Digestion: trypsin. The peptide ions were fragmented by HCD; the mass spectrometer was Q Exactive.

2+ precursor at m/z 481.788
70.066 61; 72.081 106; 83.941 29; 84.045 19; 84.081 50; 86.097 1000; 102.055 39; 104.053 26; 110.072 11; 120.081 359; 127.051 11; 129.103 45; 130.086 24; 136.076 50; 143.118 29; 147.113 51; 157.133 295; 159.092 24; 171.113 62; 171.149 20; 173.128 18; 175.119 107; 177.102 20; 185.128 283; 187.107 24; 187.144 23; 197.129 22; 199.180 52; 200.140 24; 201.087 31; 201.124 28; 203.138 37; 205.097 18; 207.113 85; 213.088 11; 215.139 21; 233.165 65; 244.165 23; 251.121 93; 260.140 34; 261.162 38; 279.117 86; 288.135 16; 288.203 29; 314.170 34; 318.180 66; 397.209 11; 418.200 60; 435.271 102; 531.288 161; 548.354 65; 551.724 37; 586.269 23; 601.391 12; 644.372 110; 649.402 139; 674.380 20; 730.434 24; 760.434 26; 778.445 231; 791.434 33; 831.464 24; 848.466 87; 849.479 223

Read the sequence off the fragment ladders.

In neutral form, the 2+ precursor at m/z 481.788 has a mass of 961.561 Da.

The y series goes from the C-terminus, and its starting value is water plus a proton (19.018):
y1 175.119: +156.101 = R
y2 288.203: +113.084 = L/I
y3 435.271: +147.068 = F
y4 548.354: +113.083 = L/I
y5 649.402: +101.048 = T
y6 778.445: +129.043 = E
y7 849.479: +71.034 = A
Subtracting the last y ion from MH+: 113.09 = L/I

Take a proton (1.007) as the start and read the b series from the N-terminus:
b2 185.128: +184.121 = a gap, perhaps A + L/I
b3 314.170: +129.042 = E

Peptide match IAETIFLR; calc. mass 961.560 Da. The masses do not tell L from I, so that choice is not read from the ladders.

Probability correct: 99%
Assignments:
mz,ion
175.119,y1
288.203,y2
435.271,y3
548.354,y4
649.402,y5
778.445,y6
849.479,y7
185.128,b2
314.170,b3
760.434,y6-H2O
831.464,y7-H2O
397.209,b4-H2O
157.133,a2
187.144,int TI-CO
197.129,int TI-H2O
201.087,int AE
215.139,int TI
233.165,int IF-CO
261.162,int IF
84.045,E-H2O immonium
86.097,L/I immonium
102.055,E immonium
120.081,F immonium